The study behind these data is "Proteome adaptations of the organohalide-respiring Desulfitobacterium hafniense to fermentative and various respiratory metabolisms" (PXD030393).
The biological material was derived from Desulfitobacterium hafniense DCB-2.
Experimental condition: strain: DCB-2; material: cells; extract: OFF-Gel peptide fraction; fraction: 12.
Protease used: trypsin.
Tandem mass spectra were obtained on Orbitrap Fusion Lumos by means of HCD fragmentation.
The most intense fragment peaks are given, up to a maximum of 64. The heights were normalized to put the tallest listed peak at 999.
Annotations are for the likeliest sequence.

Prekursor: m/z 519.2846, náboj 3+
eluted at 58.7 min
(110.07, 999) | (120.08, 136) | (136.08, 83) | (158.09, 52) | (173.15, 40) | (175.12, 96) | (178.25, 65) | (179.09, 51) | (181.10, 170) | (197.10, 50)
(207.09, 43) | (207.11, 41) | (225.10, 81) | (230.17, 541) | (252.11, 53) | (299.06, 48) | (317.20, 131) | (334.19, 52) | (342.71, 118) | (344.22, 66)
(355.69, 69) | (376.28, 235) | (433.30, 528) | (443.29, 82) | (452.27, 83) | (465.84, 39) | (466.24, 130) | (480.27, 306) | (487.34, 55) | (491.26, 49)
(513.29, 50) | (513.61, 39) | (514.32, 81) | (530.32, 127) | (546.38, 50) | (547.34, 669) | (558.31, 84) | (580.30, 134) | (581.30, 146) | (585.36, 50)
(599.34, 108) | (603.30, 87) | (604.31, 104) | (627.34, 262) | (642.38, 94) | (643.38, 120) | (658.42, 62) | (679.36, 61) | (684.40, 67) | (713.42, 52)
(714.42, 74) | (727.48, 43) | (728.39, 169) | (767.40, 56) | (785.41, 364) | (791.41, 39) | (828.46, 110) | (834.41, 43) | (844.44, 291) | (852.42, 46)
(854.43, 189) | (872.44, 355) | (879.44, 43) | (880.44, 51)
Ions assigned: 376.28 y1 +K(tmt), 433.30 y2 +G, 547.34 y3 +N, 684.40 y4 +H, 342.71 y4^2, 828.46 y6 +GS, 317.20 b1 +(tmt)-S, 480.27 b2 +Y, 627.34 b3 +F, 728.39 b4 +T, 785.41 b5 +G, 872.44 b6 +S, 530.32 y3-17, 334.19 y4-17^2, 767.40 b5-18, 854.43 b6-18, 452.27 a2, 599.34 a3, 844.44 a6, 513.61 prec-17^3, 197.10 SH-28 internal, 207.09 SH-18 internal, 225.10 SH internal, 252.11 HN internal, 110.07 H immonium, 120.08 F immonium, 136.08 Y immonium, 230.17 cleaved tag
Peptide: (tmt)-SYFTGSHNGK(tmt) 99%
Formula: C64[13C]8H108N16[15N]2O20
Monoisotopic mass: 1554.8196 Da
Matched intensity: 71%
Protein match: UvrABC system protein C (uvrC, Q24WC0)
Protein positions: 58-67